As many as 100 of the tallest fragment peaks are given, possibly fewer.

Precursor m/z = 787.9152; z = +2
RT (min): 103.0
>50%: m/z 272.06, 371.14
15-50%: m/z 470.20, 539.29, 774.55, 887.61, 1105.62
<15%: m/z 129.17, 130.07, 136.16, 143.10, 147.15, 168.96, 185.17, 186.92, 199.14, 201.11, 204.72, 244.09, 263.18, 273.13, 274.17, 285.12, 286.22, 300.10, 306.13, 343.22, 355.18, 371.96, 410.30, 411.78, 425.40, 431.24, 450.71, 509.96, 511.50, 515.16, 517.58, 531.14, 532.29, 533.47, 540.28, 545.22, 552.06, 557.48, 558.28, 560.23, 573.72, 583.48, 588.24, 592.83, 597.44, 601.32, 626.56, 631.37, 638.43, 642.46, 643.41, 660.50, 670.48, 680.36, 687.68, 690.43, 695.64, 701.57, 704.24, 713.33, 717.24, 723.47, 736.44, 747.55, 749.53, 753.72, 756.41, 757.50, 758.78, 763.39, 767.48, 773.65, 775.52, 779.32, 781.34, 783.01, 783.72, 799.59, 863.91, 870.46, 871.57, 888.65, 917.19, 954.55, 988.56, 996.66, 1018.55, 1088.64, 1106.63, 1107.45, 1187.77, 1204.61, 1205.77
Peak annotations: 147.15 = y(1) +K, 431.24 = y(4) +NGL, 532.29 = y(5) +T, 660.50 = y(6) +Q, 774.55 = y(7) +N, 887.61 = y(8) +L, 1018.55 = y(9) +M, 1105.62 = y(10) +S, 1204.61 = y(11) +V, 272.06 = b(2) +(carb)-DL, 371.14 = b(3) +V, 470.20 = b(4) +V, 756.41 = y(7)-H2O, 870.46 = y(8)-NH3, 539.29 = b(5)-H2O, 244.09 = a(2), 343.22 = a(3), 371.96 = b(3) M+1, 775.52 = y(7) M+1, 888.65 = y(8) M+1, 1106.63 = y(10) M+1, 1205.77 = y(11) M+1
Ranking:
1. (carb)-DLVVSMLNQTNGLK: 85%
Modifications: carbamylation on the N-terminus
Elemental formula: C66H115N19O23S
Mass error: +1.6 ppm
Bonds covered: 10 of 13
Neutral mass: 1573.816 Da
Residues whose order the peaks leave open: D1-L2, N11-L13

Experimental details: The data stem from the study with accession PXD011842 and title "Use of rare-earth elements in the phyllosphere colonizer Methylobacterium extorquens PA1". organism=Methylorubrum extorquens PA1. Experimental condition: strain: PA1; material: bacterial cells. Enzymatic digestion was performed using trypsin. Recorded with HCD fragmentation (instrument: Orbitrap Fusion). The fragment scans are low resolution (about ±0.5 m/z).